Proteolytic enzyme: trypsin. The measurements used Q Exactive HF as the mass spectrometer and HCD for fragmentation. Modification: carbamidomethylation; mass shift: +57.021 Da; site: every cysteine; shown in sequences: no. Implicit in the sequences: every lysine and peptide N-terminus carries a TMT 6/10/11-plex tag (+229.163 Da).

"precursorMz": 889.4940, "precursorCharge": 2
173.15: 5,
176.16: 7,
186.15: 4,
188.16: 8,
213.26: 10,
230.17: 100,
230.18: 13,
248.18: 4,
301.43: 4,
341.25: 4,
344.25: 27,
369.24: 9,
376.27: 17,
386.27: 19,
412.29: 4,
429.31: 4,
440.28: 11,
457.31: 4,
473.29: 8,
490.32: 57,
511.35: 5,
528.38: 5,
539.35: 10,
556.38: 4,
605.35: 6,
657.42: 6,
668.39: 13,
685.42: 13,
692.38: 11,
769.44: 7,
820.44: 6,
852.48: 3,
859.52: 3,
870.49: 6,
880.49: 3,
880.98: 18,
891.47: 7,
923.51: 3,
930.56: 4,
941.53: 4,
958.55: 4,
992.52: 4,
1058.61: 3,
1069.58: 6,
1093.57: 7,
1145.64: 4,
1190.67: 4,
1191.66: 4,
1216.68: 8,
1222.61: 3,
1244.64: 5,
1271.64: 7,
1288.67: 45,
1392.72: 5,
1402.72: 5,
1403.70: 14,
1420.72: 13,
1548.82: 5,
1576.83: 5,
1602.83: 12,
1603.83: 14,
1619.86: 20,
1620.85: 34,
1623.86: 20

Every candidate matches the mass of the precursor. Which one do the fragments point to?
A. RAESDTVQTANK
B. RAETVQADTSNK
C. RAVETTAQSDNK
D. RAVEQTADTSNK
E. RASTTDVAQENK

The answer is C, RAVETTAQSDNK.

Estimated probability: 99%
Fragment annotation: 230.17 = intact tag, 376.27 = y(1), 386.27 = b(1), 429.31 = a(2), 440.28 = b(2)-17, 457.31 = b(2), 473.29 = y(2)-17, 490.32 = y(2), 528.38 = a(3), 539.35 = b(3)-17, 556.38 = b(3), 605.35 = y(3), 657.42 = a(4), 668.39 = b(4)-17, 685.42 = b(4), 692.38 = y(4), 769.44 = b(5)-17, 820.44 = y(5), 870.49 = b(6)-17, 880.49 = parent-18^2, 880.98 = parent-17^2, 891.47 = y(6), 930.56 = a(7), 941.53 = b(7)-17, 958.55 = b(7), 992.52 = y(7), 1069.58 = b(8)-17, 1093.57 = y(8), 1222.61 = y(9), 1271.64 = b(10)-17, 1288.67 = b(10), 1392.72 = y(11), 1402.72 = b(11)